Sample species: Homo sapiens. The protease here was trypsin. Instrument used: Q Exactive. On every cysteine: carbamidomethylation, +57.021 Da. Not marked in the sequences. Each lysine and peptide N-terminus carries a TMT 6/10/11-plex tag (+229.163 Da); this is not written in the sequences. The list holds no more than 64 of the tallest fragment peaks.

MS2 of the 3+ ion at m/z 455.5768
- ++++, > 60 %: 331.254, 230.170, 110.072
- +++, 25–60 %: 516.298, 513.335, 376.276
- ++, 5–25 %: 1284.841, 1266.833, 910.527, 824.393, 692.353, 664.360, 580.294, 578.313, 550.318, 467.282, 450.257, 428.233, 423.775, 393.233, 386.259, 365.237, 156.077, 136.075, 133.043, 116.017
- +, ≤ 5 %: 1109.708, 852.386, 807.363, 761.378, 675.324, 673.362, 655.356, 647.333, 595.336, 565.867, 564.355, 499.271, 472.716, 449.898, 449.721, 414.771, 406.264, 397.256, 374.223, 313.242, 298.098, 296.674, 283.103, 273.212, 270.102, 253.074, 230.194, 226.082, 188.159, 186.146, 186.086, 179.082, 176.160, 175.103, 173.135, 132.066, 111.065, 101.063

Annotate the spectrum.
mz,ion
376.28,y1 +K
513.34,y2 +H
673.36,y3 +C
393.23,b1 +Y
450.26,b2 +G
578.31,b3 +Q
692.35,b4 +N
852.39,b5 +C
655.36,y3-18
449.72,y5-17^2+
675.32,b4-17
365.24,a1
550.32,a3
664.36,a4
824.39,a5
449.90,parent-17^3+
110.07,Imm-H
133.04,Imm-C(cam)
136.08,Imm-Y
230.17,whole tag

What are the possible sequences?
YGQNCHK 0.99